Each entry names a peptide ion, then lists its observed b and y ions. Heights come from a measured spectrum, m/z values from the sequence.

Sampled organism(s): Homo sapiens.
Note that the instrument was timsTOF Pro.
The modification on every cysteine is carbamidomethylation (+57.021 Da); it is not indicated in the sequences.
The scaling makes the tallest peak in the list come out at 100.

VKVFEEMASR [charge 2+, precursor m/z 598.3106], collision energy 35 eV
262.151	64	y2
327.239	57	b3
593.271	49	y5
722.314	63	y6
732.393	23	b6
869.382	32	y7
968.451	100	y8

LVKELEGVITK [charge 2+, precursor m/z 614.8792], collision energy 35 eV
361.245	41	y3
460.313	48	y4
470.297	46	b4
517.334	36	y5
583.381	24	b5
646.377	38	y6
712.424	31	b6
759.461	100	y7
769.445	54	b7
868.514	30	b8
888.504	35	y8
981.598	17	b9
1016.599	37	y9
1115.667	28	y10

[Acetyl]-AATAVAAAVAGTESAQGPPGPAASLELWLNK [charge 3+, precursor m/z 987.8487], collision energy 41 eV
286.140	30	b3
357.177	31	b4
374.240	63	y3
456.245	37	b5
527.282	53	b6
560.319	30	y4
598.320	38	b7
621.348	13	y11++
669.357	51	b8
746.912	69	y14++
768.425	100	b9
775.422	24	y15++
802.446	38	y6
839.452	37	y16++
839.462	15	b10
896.484	43	b11
915.530	10	y7
918.486	38	y18++
997.531	13	b12
1002.562	19	y8
1062.042	40	y21++
1073.599	8	y9
1097.561	33	y22++
1147.095	34	y23++
1182.613	4	y24++
1213.606	16	b14
1218.132	21	y25++
1241.689	17	y11
1253.651	20	y26++
1298.710	22	y12
1395.763	21	y13
1469.723	21	b17
1492.816	25	y14

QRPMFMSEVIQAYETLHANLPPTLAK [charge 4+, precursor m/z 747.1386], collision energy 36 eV
285.167	62	b2
432.282	68	y4
504.225	56	b8++
513.260	77	b4
529.334	30	y5
531.309	86	y10++
553.760	67	b9++
626.387	43	y6
638.375	60	y12++
660.329	41	b5
702.896	82	y13++
739.471	34	y7
784.428	87	y14++
791.369	23	b6
791.381	21	b13++
819.946	39	y15++
883.975	51	y16++
906.426	100	b15++
924.551	24	y9
940.517	74	y17++
1007.444	79	b8
1061.610	46	y10
1106.512	35	b9
1219.596	41	b10
1275.742	39	y12

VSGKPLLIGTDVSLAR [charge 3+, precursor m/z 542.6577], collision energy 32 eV
273.174	24	y5++
359.240	28	y3
372.224	26	b4
446.272	40	y4
469.277	29	b5
545.341	54	y5
582.361	42	b6
627.874	35	y12++
660.367	57	y6
695.445	44	b7
761.415	36	y7
808.529	27	b8
818.437	100	y8
931.521	37	y9
1044.605	11	y10
1081.625	24	b11
1157.689	23	y11
1254.742	13	y12

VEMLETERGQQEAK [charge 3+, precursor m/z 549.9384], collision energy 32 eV
302.158	54	y5++
347.193	50	y3
523.765	69	y9++
588.286	69	y10++
644.828	100	y11++
710.348	85	y12++
774.870	47	y13++
945.475	41	y8
1175.565	38	y10

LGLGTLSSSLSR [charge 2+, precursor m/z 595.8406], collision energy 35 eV
442.266	50	b5
462.267	53	y4
549.299	96	y5
636.331	53	y6
749.415	34	y7
850.463	100	y8
907.484	60	y9
1020.568	23	y10
1077.590	32	y11

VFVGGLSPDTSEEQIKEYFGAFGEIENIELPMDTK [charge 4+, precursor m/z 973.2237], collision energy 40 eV
247.144	56	b2
248.160	39	y2
363.187	48	y3
403.234	47	b4
460.255	61	b5
494.228	72	y4
573.340	34	b6
591.281	74	y5
595.290	38	y10++
660.372	47	b7
704.365	53	y6
818.400	56	y14++
833.407	46	y7
853.919	44	y15++
908.952	55	b17++
946.491	18	y8
973.499	79	b10
990.483	75	b18++
1060.531	30	b11
1064.018	56	b19++
1092.528	20	b20++
1128.047	100	b21++
1189.573	47	b12
1189.577	14	y10
1230.092	68	b23++
1286.636	55	y22++
1294.613	40	b24++
1302.661	23	y11
1351.157	31	y23++
1446.675	13	b14
1472.698	46	b27++